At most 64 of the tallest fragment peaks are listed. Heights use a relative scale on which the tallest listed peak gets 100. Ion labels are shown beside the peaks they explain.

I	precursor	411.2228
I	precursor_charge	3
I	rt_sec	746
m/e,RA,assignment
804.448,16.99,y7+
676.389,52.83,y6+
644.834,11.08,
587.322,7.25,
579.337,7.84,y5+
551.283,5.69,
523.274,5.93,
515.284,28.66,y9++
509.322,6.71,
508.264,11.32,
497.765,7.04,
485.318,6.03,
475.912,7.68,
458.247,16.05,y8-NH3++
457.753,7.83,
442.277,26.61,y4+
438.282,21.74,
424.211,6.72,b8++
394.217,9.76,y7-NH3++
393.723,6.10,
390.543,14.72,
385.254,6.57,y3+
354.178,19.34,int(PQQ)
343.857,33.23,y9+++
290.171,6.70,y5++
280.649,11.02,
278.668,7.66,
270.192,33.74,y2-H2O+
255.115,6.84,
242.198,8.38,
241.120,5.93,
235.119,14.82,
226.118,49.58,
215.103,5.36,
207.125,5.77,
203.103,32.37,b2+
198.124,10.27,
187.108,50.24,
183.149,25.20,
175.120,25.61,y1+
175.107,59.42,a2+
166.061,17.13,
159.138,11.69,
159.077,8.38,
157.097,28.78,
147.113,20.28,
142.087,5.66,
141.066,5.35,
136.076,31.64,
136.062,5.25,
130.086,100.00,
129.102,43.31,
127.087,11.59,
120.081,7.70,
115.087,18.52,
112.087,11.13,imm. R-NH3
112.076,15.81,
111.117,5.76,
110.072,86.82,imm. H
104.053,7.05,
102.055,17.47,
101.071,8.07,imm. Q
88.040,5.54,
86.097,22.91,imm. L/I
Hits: {"TTPQQPHGPLR": "near certain"}
Modified residues: none
Calculated monoisotopic mass: 1230.6469 Da
Precursor mass error: -0.3 ppm
Explained intensity: 43%
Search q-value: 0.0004
Protein: tRNA (guanine-N(7)-)-methyltransferase (trmB, B8GX04)
Residues: 2-12
Neutral mass: 1230.647 Da

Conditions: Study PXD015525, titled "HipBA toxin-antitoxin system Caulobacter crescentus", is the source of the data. Sample source (organism): Caulobacter vibrioides NA1000. Recorded for this sample: strain: NA1000; material: cells; genotype: wild type; time: exponential phase; medium: PYE; extract: SCX fraction, IMAC phosphopeptide enrichment. The protein sample was treated with trypsin for digestion. How were the spectra acquired? On Q Exactive, using HCD.